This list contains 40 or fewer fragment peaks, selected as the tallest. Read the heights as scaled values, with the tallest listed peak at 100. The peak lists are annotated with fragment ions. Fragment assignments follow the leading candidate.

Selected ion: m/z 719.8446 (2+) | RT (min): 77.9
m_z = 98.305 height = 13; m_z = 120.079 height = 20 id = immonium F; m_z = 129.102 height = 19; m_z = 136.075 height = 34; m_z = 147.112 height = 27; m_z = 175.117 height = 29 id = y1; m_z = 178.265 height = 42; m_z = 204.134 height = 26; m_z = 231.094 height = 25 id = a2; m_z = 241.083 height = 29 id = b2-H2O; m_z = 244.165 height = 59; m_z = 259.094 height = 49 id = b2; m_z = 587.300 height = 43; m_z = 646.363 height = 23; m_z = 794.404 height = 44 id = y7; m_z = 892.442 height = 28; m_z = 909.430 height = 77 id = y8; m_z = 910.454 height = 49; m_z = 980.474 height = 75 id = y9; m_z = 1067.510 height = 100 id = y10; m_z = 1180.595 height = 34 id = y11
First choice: EEISAN(+0.98)GTSFLNR
Conf.: 99%
Alternatives: n/a
PTMs: deamidation on N6; Chemical formula: C60H95N17O24; Calculated mass: 1437.6736 Da; Precursor mass error: +0.7 ppm; Bonds covered: 6 of 12

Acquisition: The digest was prepared with trypsin. Note that fragmentation was by HCD.